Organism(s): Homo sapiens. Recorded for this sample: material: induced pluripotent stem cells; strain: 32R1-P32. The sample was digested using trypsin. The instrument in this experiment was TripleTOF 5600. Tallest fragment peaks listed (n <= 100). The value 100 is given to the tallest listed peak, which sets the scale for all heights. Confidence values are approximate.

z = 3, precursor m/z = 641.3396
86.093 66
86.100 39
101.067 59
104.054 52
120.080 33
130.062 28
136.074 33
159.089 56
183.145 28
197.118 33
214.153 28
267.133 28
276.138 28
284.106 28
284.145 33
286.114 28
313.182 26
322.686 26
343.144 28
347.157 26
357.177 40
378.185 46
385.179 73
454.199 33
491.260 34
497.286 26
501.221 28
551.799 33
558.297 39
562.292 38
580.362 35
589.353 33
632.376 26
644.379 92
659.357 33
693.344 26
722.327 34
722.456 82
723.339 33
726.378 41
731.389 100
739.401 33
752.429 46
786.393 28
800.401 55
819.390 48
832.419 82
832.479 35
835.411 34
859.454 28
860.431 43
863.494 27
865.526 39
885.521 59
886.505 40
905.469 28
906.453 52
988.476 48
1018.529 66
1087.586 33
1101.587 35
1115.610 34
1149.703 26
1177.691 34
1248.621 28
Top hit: LRLPLEYMAIC[+57.0215]ALC[+57.0215]AK
ID confidence: 99%
Could also be: none close
Mods: carbamidomethylation on C11 and carbamidomethylation on C14
Chemical formula: C85H144N22O22S3
Precursor mass error: -0.9 ppm
Matched intensity: 22%
Cleavages seen: 8 of 15
Observed mass: 1920.997 Da
Peak identities:
378.185 → y3 +C[+57.0215]AK
491.260 → y4 +L
562.292 → y5 +A
722.327 → y6 +C[+57.0215]
835.411 → y7 +I
906.453 → y8 +A
722.456 → b6
885.521 → b7 +Y
1087.586 → b9 +MA
86.093 → imm(L/I)
104.054 → imm(M)
136.074 → imm(Y)